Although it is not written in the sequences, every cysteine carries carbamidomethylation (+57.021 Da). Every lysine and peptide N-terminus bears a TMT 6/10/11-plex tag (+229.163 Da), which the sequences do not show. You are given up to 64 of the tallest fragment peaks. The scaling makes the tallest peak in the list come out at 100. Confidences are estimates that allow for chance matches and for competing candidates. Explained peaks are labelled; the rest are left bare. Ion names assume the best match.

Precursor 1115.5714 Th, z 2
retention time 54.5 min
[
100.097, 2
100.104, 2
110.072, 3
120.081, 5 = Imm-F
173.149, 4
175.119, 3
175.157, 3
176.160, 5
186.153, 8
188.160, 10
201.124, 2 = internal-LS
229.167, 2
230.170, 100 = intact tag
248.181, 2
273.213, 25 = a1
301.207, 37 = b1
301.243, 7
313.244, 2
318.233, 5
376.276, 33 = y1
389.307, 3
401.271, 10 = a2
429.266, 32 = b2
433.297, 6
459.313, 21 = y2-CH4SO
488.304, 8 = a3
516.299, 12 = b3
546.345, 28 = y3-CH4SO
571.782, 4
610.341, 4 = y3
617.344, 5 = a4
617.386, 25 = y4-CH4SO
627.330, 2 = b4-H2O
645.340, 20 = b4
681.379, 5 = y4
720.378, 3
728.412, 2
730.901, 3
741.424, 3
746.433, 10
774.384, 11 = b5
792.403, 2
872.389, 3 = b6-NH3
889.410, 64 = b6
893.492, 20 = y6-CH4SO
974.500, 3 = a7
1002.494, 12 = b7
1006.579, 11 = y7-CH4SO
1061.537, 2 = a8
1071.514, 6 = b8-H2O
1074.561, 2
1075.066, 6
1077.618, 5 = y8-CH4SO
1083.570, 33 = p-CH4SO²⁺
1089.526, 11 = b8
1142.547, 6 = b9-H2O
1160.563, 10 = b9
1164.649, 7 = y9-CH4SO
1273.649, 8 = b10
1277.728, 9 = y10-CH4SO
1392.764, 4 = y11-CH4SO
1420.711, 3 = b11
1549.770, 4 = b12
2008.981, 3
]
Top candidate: AQSEEDLSALFEASM(+15.99)K - 0.99
Theoretical neutral mass: 2229.1241 Da | Precursor mass error: +1.9 ppm | Protein: Hydroxyacid-oxoacid transhydrogenase, mitochondrial (Adhfe1, Q8R0N6) | Location: 448-463 | Protein's organism: Mus musculus | Neutral mass: 2229.128 Da | Residues whose order the peaks leave open: S14-M15

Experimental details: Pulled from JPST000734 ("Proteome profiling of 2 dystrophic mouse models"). Organism(s): Mus musculus. Conditions of this sample: strain: C57BL/6 background; material: tibialis anterior muscle; health: mixed: healthy and Duchenne muscular dystrophy models; time: 80 weeks of age; multiplexed genotypes: wild type, mdx, mdx52 (3 mice each); fraction: IEF fraction 17. The digest was prepared with trypsin. The fragmentation method was HCD, and the measurements were made on Q Exactive.